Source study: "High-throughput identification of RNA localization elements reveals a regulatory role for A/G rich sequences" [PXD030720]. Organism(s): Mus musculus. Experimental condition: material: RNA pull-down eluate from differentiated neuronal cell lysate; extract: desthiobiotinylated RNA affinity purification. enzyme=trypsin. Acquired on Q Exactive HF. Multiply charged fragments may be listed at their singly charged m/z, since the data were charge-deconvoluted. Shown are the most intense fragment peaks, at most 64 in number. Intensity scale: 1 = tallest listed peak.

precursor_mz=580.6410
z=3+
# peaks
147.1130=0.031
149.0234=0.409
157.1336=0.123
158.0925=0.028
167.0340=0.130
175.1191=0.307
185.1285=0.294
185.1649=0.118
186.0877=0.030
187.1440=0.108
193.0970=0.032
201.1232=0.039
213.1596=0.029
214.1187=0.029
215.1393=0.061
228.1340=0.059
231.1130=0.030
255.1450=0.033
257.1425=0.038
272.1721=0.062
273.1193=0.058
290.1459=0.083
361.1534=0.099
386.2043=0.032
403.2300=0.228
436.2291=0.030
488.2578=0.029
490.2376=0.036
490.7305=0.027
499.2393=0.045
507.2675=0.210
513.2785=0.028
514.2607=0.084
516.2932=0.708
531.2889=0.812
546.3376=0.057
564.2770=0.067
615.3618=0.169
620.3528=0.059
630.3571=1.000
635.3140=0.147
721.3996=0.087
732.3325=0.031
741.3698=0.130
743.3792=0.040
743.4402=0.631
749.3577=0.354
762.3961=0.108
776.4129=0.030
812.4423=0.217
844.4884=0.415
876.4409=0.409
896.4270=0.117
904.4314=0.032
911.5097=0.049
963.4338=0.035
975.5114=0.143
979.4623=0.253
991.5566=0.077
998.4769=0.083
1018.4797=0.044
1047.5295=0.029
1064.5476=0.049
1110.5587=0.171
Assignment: KYGTNANFTLVQLDR
Est. probability: 99%
Mods: none | Mass error: +0.5 ppm | Share of listed intensity explained: 57% | Bond coverage: 10 of 14 | Observed mass: 1738.901 Da | Residues the ladder does not order: K1-N5
What each peak is: y(1)-NH3 158.0925, y(1) 175.1191, int LV-CO 185.1649, int NA 186.0877, int TL-CO 187.1440, int LV 213.1596, int TL 215.1393, int VQ 228.1340, y(4)-H2O 2+ 257.1425, y(2)-NH3 273.1193, y(2) 290.1459, y(3)-NH3 386.2043, y(3) 403.2300, b(9)-H2O 2+ 490.2376, b(9)-NH3 2+ 490.7305, b(9) 2+ 499.2393, y(4)-H2O 513.2785, y(4)-NH3 514.2607, y(4) 531.2889, b(5) 564.2770, y(5) 630.3571, b(6) 635.3140, b(7)-NH3 732.3325, y(6) 743.4402, b(7) 749.3577, y(7) 844.4884, b(8) 896.4270, b(9)-H2O 979.4623, y(8) 991.5566, b(10) 1110.5587